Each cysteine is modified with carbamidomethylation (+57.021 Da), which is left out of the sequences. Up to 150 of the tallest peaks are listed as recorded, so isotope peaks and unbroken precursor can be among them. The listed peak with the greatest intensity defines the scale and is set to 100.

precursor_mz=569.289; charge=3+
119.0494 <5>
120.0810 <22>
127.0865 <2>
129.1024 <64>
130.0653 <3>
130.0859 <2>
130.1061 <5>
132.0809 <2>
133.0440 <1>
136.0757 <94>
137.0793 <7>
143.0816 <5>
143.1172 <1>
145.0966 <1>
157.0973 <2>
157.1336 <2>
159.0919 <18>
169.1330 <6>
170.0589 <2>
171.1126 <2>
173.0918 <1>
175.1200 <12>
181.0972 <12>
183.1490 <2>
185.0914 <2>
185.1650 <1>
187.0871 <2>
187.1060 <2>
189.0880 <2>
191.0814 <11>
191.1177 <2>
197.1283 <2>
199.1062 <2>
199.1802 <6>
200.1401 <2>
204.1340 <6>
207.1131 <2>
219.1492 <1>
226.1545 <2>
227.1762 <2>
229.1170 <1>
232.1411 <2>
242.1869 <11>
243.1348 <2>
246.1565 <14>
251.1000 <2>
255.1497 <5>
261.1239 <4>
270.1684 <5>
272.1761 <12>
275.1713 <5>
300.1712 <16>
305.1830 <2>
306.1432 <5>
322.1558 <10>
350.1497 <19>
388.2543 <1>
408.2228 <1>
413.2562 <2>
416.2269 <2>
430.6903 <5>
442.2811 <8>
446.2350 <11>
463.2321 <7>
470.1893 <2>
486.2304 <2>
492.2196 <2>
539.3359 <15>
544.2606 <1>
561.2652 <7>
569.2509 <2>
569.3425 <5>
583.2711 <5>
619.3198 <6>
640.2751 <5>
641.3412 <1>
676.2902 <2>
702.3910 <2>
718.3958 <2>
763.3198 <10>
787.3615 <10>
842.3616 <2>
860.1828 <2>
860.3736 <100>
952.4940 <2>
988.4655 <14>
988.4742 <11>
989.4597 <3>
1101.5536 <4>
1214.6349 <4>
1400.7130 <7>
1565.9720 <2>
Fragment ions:
175.12 → y1 +R
246.16 → y2 +A
446.24 → y4 +AE
561.27 → y5 +D
676.29 → y6 +D
763.32 → y7 +S
860.37 → y8 +P
430.69 → y8++
988.47 → y9 +K
1101.55 → y10 +I
1214.63 → y11 +L
1400.71 → y12 +W
143.08 → b2 +AA
306.14 → b3 +Y
492.22 → b4 +W
718.40 → b6 +LI
842.36 → y8-H2O
486.23 → y9-NH3++
157.10 → internal PS-CO
185.09 → internal PS
199.18 → internal LI-CO
226.15 → internal KP
227.18 → internal LI
242.19 → internal IK
272.18 → internal WL-CO
300.17 → internal WL
322.16 → internal YW-CO
350.15 → internal YW
413.26 → internal WLI
463.23 → internal YWL
136.08 → immonium Y
159.09 → immonium W
137.08 → immonium Y isotope
Best match: AAYWLIKPSDDAEAR, probability 99%
Theoretical neutral mass: 1704.8471 Da
Matched intensity: 59%
Backbone bonds with an ion: 12 of 14
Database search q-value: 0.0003
Neutral mass: 1704.845 Da
Termini: one end was not made by the enzyme
Residues whose order the peaks leave open: A12-E13

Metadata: Derived from Verticillium dahliae JR2. For digestion, trypsin was used. Instrument | Q Exactive HF. These are deconvoluted peaks, so an ion of higher charge, the precursor included, can appear at its 1+ m/z.